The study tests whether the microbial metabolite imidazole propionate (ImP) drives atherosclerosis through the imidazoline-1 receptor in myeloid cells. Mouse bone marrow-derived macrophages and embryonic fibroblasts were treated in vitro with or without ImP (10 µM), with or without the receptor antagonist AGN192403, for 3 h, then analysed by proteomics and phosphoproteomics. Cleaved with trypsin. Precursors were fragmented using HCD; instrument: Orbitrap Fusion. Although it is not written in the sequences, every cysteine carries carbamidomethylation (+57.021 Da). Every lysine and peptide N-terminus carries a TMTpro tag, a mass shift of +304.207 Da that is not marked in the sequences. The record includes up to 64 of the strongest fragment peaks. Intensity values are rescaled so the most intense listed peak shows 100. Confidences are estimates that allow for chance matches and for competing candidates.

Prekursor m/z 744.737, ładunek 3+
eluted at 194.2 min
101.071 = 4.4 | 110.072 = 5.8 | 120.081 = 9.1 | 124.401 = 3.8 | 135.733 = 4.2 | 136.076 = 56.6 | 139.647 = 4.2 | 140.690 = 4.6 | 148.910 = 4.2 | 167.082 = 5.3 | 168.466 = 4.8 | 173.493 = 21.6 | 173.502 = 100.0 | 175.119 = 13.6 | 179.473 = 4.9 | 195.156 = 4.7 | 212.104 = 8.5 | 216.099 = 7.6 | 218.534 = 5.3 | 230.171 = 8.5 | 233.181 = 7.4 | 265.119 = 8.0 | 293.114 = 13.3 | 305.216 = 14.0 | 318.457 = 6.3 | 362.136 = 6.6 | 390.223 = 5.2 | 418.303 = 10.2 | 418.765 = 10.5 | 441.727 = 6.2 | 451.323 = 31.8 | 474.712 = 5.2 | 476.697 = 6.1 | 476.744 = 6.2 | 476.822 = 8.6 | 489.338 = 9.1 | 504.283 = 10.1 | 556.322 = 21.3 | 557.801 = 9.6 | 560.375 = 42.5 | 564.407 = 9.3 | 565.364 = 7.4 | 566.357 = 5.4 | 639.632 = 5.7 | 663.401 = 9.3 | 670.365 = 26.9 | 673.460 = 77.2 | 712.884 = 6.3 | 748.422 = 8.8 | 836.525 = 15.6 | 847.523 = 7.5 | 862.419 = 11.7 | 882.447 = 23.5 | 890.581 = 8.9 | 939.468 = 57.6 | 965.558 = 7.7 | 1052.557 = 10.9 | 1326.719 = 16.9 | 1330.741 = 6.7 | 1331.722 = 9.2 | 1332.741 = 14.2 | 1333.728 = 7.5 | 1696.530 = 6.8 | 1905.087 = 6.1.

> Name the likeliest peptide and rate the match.
ALAIYESQLGPDNPNVAR
Match probability: 99%
Close rivals: none found

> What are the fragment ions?
175.119,y(1)
556.322,y(5)
670.365,y(6)
882.447,y(8)
441.727,y(8) 2+
939.468,y(9)
1052.557,y(10)
489.338,b(2)
560.375,b(3)
673.460,b(4)
836.525,b(5)
965.558,b(6)
1333.728,b(10)-NH3
212.104,internal-NP
216.099,internal-SQ
265.119,internal-YE-CO
293.114,internal-YE
101.071,Imm-Q
136.076,Imm-Y
305.216,intact tag

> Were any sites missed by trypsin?
Count: 0.

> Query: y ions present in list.
y1, y5, y6, y8, y9 and y10.

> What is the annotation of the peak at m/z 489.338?
m/z 489.338 is identified as b(2), representing the first 2 residues (AL), charge 1+.

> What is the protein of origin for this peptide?
Kinesin light chain 4 (Klc4, Q9DBS5), residues 363 to 380.